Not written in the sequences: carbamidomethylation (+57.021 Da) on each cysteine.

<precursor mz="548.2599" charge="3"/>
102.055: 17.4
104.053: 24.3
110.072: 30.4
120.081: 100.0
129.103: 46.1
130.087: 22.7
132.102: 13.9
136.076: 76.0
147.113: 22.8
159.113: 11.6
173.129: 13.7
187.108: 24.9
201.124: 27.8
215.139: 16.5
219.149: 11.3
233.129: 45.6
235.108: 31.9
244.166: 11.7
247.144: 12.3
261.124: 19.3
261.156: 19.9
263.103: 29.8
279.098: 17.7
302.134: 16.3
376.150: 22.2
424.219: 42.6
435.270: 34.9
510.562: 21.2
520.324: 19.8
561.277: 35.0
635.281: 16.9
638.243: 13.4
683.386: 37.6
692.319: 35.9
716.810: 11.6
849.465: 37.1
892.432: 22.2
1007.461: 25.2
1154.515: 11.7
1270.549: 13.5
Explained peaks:
147.113,y1
261.156,y3
424.219,y4
561.277,y5
692.319,y6
892.432,y8
1007.461,y9
635.281,y11^2
716.810,y12^2
510.562,y13^3
129.103,y1-H2O
130.087,y1-NH3
187.108,y2-NH3
173.129,SI-CO internal
201.124,SI internal
233.129,PY-CO internal
235.108,DF-CO internal
261.124,PY internal
263.103,DF internal
279.098,YD internal
376.150,PYD internal
638.243,PYDFD internal
104.053,imm M
110.072,imm H
120.081,imm F
136.076,imm Y
Best match: IPYDFDSIMHYGGK, 99%
PTMs: none | Calculated monoisotopic mass: 1641.7497 Da | Precursor mass error: +4.9 ppm | Intensity explained: 75% | Cleavages seen: 10 of 13 | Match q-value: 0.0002 | Protein: Metalloendopeptidase (LOC116287250, A0A6P8HAS9) | Position in protein: 229-242 | Precursor neutral mass: 1641.758 Da

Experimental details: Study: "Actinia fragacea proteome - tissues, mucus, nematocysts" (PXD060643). Organism of origin: Actinia fragacea. Conditions of this sample: extract: SDT buffer protein extract, trypsin digest. Digestion was done with trypsin. Note that the data were acquired on Q Exactive HF with HCD fragmentation.